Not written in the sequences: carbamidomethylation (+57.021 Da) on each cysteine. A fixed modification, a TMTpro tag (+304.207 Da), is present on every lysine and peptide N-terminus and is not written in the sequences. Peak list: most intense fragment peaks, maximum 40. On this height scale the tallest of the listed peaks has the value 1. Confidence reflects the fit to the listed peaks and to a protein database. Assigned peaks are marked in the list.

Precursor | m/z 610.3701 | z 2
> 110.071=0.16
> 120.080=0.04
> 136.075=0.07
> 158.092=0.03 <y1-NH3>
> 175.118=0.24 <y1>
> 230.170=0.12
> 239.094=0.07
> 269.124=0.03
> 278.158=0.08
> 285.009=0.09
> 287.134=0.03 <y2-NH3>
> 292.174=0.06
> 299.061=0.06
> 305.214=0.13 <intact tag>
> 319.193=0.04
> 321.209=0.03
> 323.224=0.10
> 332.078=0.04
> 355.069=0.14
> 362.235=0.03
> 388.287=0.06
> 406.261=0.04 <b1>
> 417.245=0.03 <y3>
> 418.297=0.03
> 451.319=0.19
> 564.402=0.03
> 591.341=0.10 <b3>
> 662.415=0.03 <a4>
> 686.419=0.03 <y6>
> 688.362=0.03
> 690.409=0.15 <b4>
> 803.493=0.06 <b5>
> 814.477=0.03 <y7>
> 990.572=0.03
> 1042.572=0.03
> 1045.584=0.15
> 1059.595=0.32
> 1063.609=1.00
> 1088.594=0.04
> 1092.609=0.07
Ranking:
* TQGVLLER	confident, 99%
Mods: only the fixed ones; Calculated mass: 1218.7257 Da; Precursor mass error: -0.0 ppm; Matched intensity: 22%; Protein match: Probable ATP-dependent RNA helicase DDX52 (Ddx52, Q8K301); Protein's organism: Mus musculus

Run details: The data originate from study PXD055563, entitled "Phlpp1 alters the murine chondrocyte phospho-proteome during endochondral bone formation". The sample originates from Mus musculus. Conditions of this sample: material: chondrocytes; extract: total protein (unenriched); fraction: 12. Digested with trypsin. Data were collected on Orbitrap Fusion Lumos.